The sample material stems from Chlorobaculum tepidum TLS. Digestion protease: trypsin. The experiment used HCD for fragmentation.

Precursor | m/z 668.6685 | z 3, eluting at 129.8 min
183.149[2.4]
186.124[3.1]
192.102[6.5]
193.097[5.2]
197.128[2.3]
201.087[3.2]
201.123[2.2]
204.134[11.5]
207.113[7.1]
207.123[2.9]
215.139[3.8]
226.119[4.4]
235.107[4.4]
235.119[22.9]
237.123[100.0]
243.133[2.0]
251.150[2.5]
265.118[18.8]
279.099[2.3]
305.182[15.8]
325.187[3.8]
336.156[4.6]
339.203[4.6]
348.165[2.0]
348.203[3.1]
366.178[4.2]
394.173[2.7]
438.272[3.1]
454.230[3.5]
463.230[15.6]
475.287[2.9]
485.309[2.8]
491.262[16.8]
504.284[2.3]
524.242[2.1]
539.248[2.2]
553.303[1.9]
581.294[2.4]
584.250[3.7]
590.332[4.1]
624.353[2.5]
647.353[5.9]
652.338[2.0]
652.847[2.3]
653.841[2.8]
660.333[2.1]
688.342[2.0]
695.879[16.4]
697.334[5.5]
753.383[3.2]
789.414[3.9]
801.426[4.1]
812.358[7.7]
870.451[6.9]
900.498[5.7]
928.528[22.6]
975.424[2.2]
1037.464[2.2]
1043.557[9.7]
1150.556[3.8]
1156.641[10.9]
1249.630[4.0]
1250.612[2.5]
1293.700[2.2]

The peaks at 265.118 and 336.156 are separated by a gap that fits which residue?
Observed 71.038, residue mass 71.037, matched to alanine (A).

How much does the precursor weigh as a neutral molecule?
2002.984 Da, where the mass equals 3 times (m/z − 1.00728).

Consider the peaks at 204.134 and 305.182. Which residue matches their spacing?
Spacing 101.048 -> threonine (T), residue mass 101.048.

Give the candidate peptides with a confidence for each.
{"TYAYDPHLDPQLVWTGK": "99%"}

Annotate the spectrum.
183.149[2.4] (?)
186.124[3.1] (y2-H2O)
192.102[6.5] (?)
193.097[5.2] (?)
197.128[2.3] (?)
201.087[3.2] (?)
201.123[2.2] (?)
204.134[11.5] (y2)
207.113[7.1] (int(YA-CO))
207.123[2.9] (int(PH-CO))
215.139[3.8] (?)
226.119[4.4] (int(PQ))
235.107[4.4] (int(YA))
235.119[22.9] (int(PH))
237.123[100.0] (a2)
243.133[2.0] (?)
251.150[2.5] (int(HL))
265.118[18.8] (b2)
279.099[2.3] (int(YD))
305.182[15.8] (y3)
325.187[3.8] (?)
336.156[4.6] (b3)
339.203[4.6] (int(PQL))
348.165[2.0] (?)
348.203[3.1] (int(PHL))
366.178[4.2] (int(HLD))
394.173[2.7] (?)
438.272[3.1] (int(PQLV))
454.230[3.5] (int(LDPQ))
463.230[15.6] (int(DPHL))
475.287[2.9] (?)
485.309[2.8] (?)
491.262[16.8] (y4)
504.284[2.3] (?)
524.242[2.1] (?)
539.248[2.2] (?)
553.303[1.9] (?)
581.294[2.4] (?)
584.250[3.7] (?)
590.332[4.1] (y5)
624.353[2.5] (int(PQLVW))
647.353[5.9] (y11^2)
652.338[2.0] (?)
652.847[2.3] (?)
653.841[2.8] (?)
660.333[2.1] (?)
688.342[2.0] (int(PHLDPQ))
695.879[16.4] (y12^2)
697.334[5.5] (?)
753.383[3.2] (?)
789.414[3.9] (?)
801.426[4.1] (?)
812.358[7.7] (?)
870.451[6.9] (y15^2)
900.498[5.7] (?)
928.528[22.6] (y8)
975.424[2.2] (?)
1037.464[2.2] (?)
1043.557[9.7] (y9)
1150.556[3.8] (?)
1156.641[10.9] (y10)
1249.630[4.0] (?)
1250.612[2.5] (?)
1293.700[2.2] (y11)